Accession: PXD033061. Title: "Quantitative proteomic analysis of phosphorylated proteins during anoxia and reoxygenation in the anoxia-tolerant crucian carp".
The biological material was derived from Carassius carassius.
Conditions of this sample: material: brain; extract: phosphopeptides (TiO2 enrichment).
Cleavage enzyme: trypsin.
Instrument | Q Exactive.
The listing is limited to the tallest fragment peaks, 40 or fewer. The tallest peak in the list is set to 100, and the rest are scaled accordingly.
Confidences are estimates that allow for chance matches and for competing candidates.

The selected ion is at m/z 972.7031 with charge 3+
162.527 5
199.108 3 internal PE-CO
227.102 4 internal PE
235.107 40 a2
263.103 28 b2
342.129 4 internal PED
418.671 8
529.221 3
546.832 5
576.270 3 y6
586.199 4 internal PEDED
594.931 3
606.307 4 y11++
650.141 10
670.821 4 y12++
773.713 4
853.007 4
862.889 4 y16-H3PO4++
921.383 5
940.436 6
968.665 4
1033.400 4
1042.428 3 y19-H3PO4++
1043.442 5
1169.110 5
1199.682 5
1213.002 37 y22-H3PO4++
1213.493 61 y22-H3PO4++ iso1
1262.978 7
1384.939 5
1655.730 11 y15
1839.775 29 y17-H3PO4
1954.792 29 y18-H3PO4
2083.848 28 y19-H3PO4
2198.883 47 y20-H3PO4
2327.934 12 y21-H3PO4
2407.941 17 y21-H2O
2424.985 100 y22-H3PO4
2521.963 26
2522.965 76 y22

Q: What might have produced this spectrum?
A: {"DFMPEDEDDS[Phospho]GEEEGQRFFAGGSER": 0.99}

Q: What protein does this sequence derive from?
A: NSFL1 cofactor p47 (nsfl1c, A0A6P6MNB7, Carassius auratus), residues 76 to 100.

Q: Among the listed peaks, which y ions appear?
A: y6, y11, y12, y15 and y22.

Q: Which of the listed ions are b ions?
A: b2.